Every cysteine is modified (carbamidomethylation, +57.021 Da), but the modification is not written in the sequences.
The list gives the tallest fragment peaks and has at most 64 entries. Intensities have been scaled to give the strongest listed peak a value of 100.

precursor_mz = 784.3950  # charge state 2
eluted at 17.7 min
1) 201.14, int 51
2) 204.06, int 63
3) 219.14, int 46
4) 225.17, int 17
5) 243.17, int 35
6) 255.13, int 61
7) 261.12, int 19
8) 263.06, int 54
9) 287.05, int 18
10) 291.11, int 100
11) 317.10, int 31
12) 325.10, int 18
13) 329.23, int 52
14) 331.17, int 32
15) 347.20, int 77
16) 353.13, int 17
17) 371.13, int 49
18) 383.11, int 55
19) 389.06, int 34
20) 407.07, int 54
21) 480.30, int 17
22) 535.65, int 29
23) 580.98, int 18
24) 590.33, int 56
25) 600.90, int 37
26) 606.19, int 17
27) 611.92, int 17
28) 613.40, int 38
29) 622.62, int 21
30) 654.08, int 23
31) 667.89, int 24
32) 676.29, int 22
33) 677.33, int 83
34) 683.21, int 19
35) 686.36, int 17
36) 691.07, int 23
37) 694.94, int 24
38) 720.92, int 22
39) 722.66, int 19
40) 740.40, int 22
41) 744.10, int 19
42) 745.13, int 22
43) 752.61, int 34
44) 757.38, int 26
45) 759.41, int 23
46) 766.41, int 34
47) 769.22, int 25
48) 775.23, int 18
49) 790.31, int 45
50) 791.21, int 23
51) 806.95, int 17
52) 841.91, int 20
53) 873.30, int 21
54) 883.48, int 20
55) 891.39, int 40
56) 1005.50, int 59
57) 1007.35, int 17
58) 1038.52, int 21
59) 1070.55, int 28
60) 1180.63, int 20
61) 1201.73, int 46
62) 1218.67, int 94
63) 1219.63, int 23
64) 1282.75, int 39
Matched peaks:
677.33,y5
790.31,y6
1005.50,y8
201.14,b2
891.39,b8
1038.52,b9
873.30,b8-H2O
775.23,prec-H2O++
791.21,y6 iso1
Candidate sequences:
1) SIM[Oxidation]QSQSLM[Oxidation]LELR	fairly confident, 90%
Chemical formula: C64H114N18O23S2
Precursor mass error: +0.6 ppm
Cleavages seen: 5 of 12
Taxon: Homo sapiens
Neutral mass: 1566.775 Da
Stretches of unproven order: S1-I2, M3-S5, Q6-S7, L10-R13

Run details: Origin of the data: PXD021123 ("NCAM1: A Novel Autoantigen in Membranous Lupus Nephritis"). The sample is from Homo sapiens. Cleaved with trypsin. What were the spectra measured on? Orbitrap Fusion Lumos. The fragment scans are low resolution (about ±0.5 m/z).